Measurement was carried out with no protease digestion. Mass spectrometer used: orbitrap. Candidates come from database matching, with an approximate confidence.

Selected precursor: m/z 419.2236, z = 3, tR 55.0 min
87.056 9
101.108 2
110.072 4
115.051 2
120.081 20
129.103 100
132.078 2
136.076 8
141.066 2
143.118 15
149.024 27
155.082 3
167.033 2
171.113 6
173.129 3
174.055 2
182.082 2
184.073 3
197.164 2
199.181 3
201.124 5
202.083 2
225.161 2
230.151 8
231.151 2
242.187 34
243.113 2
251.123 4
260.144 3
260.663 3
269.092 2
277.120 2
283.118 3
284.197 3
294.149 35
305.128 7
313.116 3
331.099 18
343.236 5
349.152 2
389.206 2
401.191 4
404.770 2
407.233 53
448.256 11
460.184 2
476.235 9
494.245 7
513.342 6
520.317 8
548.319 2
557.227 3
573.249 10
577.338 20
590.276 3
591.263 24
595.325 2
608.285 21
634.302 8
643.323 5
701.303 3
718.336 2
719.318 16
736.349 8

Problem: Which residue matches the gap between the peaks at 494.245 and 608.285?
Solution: A difference of 114.040 is observed; it matches asparagine (N), residue mass 114.043.

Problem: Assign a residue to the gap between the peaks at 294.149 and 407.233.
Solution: Spacing 113.084 -> leucine or isoleucine (L/I), residue mass 113.084.

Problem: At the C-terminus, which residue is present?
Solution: Methionine [M].

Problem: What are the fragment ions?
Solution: 407.233 (y3+); 294.149 (y2+); 242.187 (internal-LK); 591.263 (b5-NH3+); 608.285 (b5+); 577.338 (y5+); 120.081 (imm. F); 719.318 (b7-NH3+); 143.118 (internal-GI-CO); 87.056 (imm. N); 476.235 (b4-H2O+); 520.317 (y4+); 736.349 (b7+); 230.151 (y2-CH4SO+); 494.245 (b4+); 513.342 (y5-CH4SO+); 171.113 (internal-GI); 343.236 (y3-CH4SO+); 260.663 (y4++); 184.073 (internal-SN-H2O); 590.276 (b5-H2O+); 284.197 (internal-GIL); 260.144 (b2+); 101.108 (a1+); 277.120 (y2-NH3+); 389.206 (b3-H2O+); 349.152 (internal-FSN); 202.083 (internal-SN); 718.336 (b7-H2O+)

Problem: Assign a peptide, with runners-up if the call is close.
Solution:
  KMFSNAGILKM(+15.99) (prob. 99%)

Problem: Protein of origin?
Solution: Intraflagellar transport protein 88 homolog (IFT88, Q13099), residues 227 to 237.

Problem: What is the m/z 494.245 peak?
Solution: m/z 494.245, ion b4+, the first 4 residues (KMFS), charge 1+.

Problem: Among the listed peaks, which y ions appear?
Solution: y2, y3, y4 and y5.

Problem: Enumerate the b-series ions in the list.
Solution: b2, b4, b5 and b7.